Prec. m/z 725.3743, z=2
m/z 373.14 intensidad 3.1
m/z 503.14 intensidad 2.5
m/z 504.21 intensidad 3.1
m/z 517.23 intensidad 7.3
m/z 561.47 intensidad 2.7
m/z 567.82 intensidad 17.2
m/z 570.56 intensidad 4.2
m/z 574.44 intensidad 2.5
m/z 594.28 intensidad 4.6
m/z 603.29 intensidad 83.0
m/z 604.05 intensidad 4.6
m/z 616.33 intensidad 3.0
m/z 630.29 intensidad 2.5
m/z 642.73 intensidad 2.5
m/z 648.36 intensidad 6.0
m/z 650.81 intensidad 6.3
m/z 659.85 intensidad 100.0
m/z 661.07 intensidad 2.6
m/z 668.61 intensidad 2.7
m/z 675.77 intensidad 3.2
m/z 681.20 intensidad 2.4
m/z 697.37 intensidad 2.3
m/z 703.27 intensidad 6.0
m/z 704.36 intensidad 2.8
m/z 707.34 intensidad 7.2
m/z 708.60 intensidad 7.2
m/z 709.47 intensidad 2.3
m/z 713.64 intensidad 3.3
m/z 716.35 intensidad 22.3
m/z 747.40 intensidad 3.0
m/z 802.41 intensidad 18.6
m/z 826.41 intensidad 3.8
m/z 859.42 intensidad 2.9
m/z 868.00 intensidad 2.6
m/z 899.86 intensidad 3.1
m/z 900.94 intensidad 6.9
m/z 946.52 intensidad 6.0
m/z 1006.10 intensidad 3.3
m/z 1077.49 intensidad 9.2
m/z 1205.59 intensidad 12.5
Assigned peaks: 373.14 is y4, 504.21 is y5, 648.36 is y7, 747.40 is y8, 574.44 is b3, 703.27 is b4, 802.41 is b5, 859.42 is b6, 946.52 is b7, 1077.49 is b8, 1205.59 is b10, 630.29 is y7-H2O, 716.35 is p-H2O²⁺, 704.36 is b4 iso1
Top candidate: [TMT6plex]-EQSEVGSMGALL
ID confidence: 99%
Theoretical neutral mass: 1448.7384 Da
Precursor error: -3.0 ppm
Matched intensity: 26%
Cleavages seen: 7 of 11
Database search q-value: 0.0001
Residues the ladder does not order: E1-S3, G9-A10

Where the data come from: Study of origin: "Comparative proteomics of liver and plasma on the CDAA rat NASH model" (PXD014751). The sample material stems from Rattus norvegicus. Sample details: strain: Han Wistar (RjHan:WI); time: 12 weeks on diet; diet: CDAA and CSAA animals mixed in one TMT plex. The protease used was trypsin. These are CID spectra acquired on Orbitrap Fusion Lumos. Fragment m/z values are accurate only to about 0.5.